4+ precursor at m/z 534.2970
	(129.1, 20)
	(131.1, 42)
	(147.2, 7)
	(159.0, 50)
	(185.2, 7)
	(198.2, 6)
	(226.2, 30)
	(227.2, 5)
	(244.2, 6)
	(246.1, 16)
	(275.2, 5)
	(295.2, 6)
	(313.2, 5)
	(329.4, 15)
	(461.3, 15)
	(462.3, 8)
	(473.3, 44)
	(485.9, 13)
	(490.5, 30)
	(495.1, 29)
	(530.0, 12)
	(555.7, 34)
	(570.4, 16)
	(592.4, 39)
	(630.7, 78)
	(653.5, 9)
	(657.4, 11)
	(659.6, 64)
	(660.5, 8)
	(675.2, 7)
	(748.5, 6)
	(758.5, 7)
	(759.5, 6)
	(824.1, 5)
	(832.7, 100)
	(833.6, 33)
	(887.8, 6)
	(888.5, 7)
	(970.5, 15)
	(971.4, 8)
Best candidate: SASPQPAFHLKPDTPVSVKK
Conf.: 99%
Molecular formula: C97H156N26O28 | Calculated mass: 2133.1582 Da | Matched intensity: 63% | Backbone bonds with an ion: 11 of 19 | Observed mass: 2133.159 Da | Residues whose order the peaks leave open: S1-A2, P4-Q5, P6-A7, H9-K11, P12-D13, P15-V16, S17-V18
Peaks accounted for: 832.7: y15(2+), 630.7: y17(3+), 659.6: y18(3+), 159.0: b2, 131.1: a2, 555.7: y15(3+), 129.1: y1-H2O, 246.1: b3, 461.3: y4, 329.4: y6(2+), 970.5: y9, 485.9: y9(2+), 530.0: parent-H2O(4+), 657.4: y6, 971.4: y9+i, 758.5: y7, 147.2: y1, 675.2: y12(2+), 748.5: y13(2+), 275.2: y2

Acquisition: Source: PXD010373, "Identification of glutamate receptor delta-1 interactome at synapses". Sample: Mus musculus. Experimental condition: strain: Swiss; material: brain synaptic membrane fraction; time: postnatal day 15; extract: immunoprecipitation, on-bead tryptic digest. Peptides were produced with trypsin as the protease. Acquisition: HCD on Orbitrap Fusion Lumos. The fragment scans are low resolution (about ±0.5 m/z).